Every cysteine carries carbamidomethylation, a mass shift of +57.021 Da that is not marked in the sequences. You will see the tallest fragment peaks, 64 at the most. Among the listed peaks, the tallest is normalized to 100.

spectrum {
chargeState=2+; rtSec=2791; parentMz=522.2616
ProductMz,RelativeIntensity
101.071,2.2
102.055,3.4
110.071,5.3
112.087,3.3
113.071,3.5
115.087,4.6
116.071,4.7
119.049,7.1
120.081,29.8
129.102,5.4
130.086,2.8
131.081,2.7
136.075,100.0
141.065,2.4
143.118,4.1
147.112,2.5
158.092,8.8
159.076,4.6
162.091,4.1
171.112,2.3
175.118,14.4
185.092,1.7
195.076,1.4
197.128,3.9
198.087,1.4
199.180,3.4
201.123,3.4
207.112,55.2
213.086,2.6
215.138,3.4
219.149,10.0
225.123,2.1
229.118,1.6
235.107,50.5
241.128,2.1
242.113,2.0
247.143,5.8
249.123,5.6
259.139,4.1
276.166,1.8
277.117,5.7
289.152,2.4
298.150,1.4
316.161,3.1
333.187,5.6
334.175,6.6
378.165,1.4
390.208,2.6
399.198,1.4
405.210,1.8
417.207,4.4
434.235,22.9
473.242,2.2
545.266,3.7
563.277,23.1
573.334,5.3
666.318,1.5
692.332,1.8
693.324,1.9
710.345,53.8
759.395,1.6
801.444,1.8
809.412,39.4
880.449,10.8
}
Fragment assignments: 136.075 imm Y; 207.112 a2; 710.345 y6; 235.107 b2; 809.412 y7; 120.081 imm F; 563.277 y5; 434.235 y4; 175.118 y1; 880.449 y8; 219.149 int VF-CO; 158.092 y1-NH3; 334.175 b3; 247.143 int VF; 277.117 int FE; 333.187 y3; 249.123 int FE-CO; 159.076 int TG; 417.207 y4-NH3; 259.139 y2-NH3; 143.118 int AV-CO; 545.266 y5-H2O; 102.055 imm E; 112.087 imm R-NH3; 316.161 b3-H2O; 131.081 int TG-CO; 141.065 int TG-H2O; 171.112 int AV; 693.324 b6-H2O; 405.210 y7++; 276.166 y2; 692.332 y6-H2O; 378.165 int FET
Best candidate: YAVFETGTR
Confidence: high, 99%
Other possibilities: n/a
PTMs: none | Elemental formula: C47H70N12O15 | Mass error: +0.3 ppm | Explained intensity: 84% | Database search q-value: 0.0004 | Neutral mass: 1042.509 Da | Residues whose order the peaks leave open: none

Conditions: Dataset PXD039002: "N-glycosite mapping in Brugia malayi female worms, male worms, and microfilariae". The sample derives from Brugia malayi. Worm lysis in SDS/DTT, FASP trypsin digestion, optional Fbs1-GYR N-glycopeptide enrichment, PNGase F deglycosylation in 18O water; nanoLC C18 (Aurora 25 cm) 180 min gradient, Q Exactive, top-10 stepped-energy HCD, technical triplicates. Recorded for this sample: material: microfilariae; time: microfilariae; treatment: PNGase F deglycosylation in 18O water; extract: total tryptic peptides (no enrichment). For digestion, trypsin was used. Fragmentation by HCD; spectra measured on Q Exactive.